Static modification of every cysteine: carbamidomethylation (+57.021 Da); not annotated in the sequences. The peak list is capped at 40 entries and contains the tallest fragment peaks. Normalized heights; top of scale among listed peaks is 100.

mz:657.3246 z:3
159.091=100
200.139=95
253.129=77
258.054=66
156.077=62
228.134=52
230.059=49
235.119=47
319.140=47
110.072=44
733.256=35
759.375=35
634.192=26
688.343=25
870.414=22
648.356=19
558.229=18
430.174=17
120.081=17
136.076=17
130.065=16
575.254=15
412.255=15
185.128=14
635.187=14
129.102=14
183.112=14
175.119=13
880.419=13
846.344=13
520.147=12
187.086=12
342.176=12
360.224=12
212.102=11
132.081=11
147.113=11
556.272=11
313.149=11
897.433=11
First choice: NINPSQTAAWQALQQHY (90%)
PTMs: none; Elemental formula: C87H128N26O27; Intensity explained: 51%; Backbone bonds with an ion: 7 of 16; Cleavage: one end was not made by the enzyme; Residues whose order the peaks leave open: N1-I2, P4-A9, W10-Q11, H16-Y17
Matched peaks: 159.091 = Imm-W; 200.139 = a2; 228.134 = b2; 319.140 = y2; 110.072 = Imm-H; 759.375 = y6; 688.343 = y5; 870.414 = y7-17; 558.229 = y4-17; 430.174 = y3-17; 136.076 = Imm-Y; 575.254 = y4; 185.128 = internal AL; 880.419 = b9-17; 342.176 = b3; 212.102 = internal NP; 556.272 = internal PSQTAA; 313.149 = internal PSQ; 897.433 = b9

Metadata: Protease: trypsin. Fragmentation by HCD; spectra measured on Q Exactive.